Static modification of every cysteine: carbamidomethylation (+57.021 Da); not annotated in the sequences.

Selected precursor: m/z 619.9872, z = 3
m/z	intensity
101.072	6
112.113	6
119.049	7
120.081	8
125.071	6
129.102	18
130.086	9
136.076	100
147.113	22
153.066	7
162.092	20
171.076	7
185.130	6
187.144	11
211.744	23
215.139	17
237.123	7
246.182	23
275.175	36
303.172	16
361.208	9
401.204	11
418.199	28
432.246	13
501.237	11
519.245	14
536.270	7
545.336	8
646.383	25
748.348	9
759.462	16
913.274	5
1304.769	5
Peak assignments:
101.072,imm Q
112.113,a1
129.102,y1-H2O
130.086,y1-NH3
136.076,imm Y
147.113,y1
185.130,internal LA
187.144,internal IT-CO
215.139,internal IT
246.182,y2
275.175,a2
303.172,b2
361.208,y3
401.204,internal TLAD
418.199,b3
432.246,y4
501.237,b4-H2O
519.245,b4
545.336,y5
646.383,y6
748.348,b6
759.462,y7
Proposed peptide: [+26.0157]-LYDTQTSTYITLADVK
Conf.: 0.85
Other possibilities: something unlisted 0.15
Calculated monoisotopic mass: 1856.9408 Da | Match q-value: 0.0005 | Protein match: Polyhydroxyalkanoate synthesis repressor PhaR (phaR, Q0KBP6) | Position in protein: 20-35

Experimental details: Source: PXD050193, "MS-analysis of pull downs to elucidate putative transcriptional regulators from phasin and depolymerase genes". The sample analysed here came from Cupriavidus necator H16. Protease for the digest: trypsin. The instrument used was Q Exactive HF. Multiply charged fragments may be listed at their singly charged m/z, since the data were charge-deconvoluted.